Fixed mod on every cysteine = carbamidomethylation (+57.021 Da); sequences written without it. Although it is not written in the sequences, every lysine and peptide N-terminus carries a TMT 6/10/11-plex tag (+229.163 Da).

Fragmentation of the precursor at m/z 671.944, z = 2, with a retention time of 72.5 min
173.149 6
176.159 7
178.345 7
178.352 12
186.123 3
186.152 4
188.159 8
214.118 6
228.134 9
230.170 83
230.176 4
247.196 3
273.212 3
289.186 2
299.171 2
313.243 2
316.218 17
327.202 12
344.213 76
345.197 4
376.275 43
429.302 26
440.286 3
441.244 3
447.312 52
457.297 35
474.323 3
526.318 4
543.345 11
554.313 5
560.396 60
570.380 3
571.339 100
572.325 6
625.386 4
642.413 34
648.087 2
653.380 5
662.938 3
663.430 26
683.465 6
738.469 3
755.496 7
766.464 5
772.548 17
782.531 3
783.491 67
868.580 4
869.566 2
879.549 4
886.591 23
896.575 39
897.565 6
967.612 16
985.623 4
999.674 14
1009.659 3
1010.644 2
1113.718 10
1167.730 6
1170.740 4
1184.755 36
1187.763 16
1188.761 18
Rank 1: NLNVILAK
Confidence: 99%
Modifications: only the fixed ones; Bond coverage: 6 of 7; Source protein: Alpha-2-macroglobulin receptor-associated protein (LRPAP1, P30533); Position in protein: 114-121; Neutral mass: 1341.873 Da; Order not shown by the fragments: V4-I5
Interpreted peaks: 571.339 [b3+]; 230.170 [cleaved tag]; 344.213 [b1+]; 783.491 [b5+]; 560.396 [y3+]; 447.312 [y2+]; 376.275 [y1+]; 896.575 [b6+]; 457.297 [b2+]; 663.430 [parent-NH3++]; 429.302 [a2+]; 886.591 [y6+]; 772.548 [y5+]; 316.218 [a1+]; 967.612 [b7+]; 999.674 [y7+]; 327.202 [int(LNV)]; 543.345 [a3+]; 228.134 [int(LN)]; 755.496 [a5+]; 214.118 [int(NV)]; 653.380 [b4-NH3+]; 766.464 [b5-NH3+]; 554.313 [b3-NH3+]; 868.580 [a6+]; 879.549 [b6-NH3+]; 186.123 [int(NV-CO)]; 662.938 [parent-H2O++]; 440.286 [int(LNVI)]; 869.566 [y6-NH3+]

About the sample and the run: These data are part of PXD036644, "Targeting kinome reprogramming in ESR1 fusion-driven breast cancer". Species in the dataset: Homo sapiens and Mus musculus. The sample: material: patient-derived xenograft tumor; clinical group: ER-positive breast cancer; fraction: 04. Proteolysis: trypsin. The fragmentation method was HCD, and the measurements were made on LTQ Orbitrap.